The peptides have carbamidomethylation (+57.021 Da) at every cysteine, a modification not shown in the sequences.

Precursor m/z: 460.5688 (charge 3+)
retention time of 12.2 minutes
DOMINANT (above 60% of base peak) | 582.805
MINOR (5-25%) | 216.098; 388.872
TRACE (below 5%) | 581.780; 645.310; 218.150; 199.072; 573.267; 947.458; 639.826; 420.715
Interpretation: TNPQVIEQHDAK
Estimated probability: 0.90
Molecular formula: C58H94N18O21 | Calculated mass: 1378.6841 Da | Precursor error: +0.3 ppm | Cleavages seen: 4 of 11 | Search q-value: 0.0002 | Source protein: Probable malate:quinone oxidoreductase 2 (mqo2, P65424) | Neutral mass: 1378.685 Da | Order taken from the database: P3-V5, I6-D10, A11-K12
Peak labels: 218.150 y2 +AK, 420.715 y7++, 582.805 y10++ +PQV, 388.872 y10+++, 639.826 y11++ +N, 216.098 b2 +TN, 581.780 b10++, 199.072 b2-NH3, 573.267 b10-NH3++

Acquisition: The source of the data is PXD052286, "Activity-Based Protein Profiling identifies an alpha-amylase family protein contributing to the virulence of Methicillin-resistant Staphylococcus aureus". This sample is of Staphylococcus aureus origin. The protein sample was treated with trypsin for digestion. Setup: LTQ Orbitrap, CID.